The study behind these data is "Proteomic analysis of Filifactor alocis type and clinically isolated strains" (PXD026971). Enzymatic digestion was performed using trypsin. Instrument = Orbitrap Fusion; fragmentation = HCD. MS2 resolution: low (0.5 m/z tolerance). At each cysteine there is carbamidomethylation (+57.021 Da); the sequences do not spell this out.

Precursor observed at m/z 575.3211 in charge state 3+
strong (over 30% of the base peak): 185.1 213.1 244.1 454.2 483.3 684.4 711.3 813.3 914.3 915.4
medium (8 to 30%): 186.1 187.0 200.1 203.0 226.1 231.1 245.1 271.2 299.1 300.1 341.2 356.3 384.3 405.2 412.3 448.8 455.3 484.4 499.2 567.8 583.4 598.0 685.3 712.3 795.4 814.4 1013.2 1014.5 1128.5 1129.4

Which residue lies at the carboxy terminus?
Lysine [K].

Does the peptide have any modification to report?
The answer is no.

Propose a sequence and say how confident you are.
#1 VIAGAAIDVTETEPLPK (0.99)

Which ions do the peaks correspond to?
a2+ (185.1), b2+ (213.1), y2-H2O+ (226.1), y2+ (244.1), b4+ (341.2), b8++ (356.3), b5+ (412.3), y8-H2O++ (448.8), y4+ (454.2), b6+ (483.3), b6+ isotope (484.4), y5+ (583.4), y6+ (684.4), y6+ isotope (685.3), b8+ (711.3), b8+ isotope (712.3), y7-H2O+ (795.4), y7+ (813.3), y7+ isotope (814.4), y8+ (914.3), y8+ isotope (915.4), y10+ (1128.5), y10+ isotope (1129.4)

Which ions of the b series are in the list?
b2, b4, b5, b6 and b8.

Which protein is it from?
4-phosphoerythronate dehydrogenase (pdxB, D6GQH3), residues 256 to 272.